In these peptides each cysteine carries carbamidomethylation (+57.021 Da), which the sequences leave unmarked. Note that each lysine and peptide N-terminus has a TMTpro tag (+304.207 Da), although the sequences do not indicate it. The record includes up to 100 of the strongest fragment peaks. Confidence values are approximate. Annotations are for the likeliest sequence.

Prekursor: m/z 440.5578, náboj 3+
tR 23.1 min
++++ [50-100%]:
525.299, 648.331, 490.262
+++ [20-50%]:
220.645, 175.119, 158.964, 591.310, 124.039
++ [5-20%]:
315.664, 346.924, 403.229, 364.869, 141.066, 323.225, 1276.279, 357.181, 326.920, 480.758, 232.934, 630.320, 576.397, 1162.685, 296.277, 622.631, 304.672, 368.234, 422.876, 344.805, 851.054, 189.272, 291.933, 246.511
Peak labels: 175.119 = y1, 403.229 = y3, 490.262 = y4, 591.310 = y5, 648.331 = y6, 525.299 = b2, 630.320 = y6-H2O, 315.664 = y6-H2O++
Likeliest peptide: YGM(+15.99)GTSVER
Confidence in the match: 99%
PTMs: oxidation on M3
Molecular formula: C49[13C]7H91N13[15N]2O19S
Share of listed intensity explained: 50%
Cleavages seen: 6 of 8
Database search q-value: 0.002
Observed mass: 1318.652 Da
Residues the ladder does not order: Y1-G2, V7-E8

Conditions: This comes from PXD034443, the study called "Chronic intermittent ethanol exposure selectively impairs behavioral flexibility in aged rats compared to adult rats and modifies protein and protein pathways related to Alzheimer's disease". Organism: Rattus norvegicus. The sample: material: hippocampus; time: young adult (8 weeks old at start); tmt mix: ethanol gavage and water gavage rats; fraction: 21. Peptides were generated by digestion with trypsin. The instrument used was Q Exactive HF.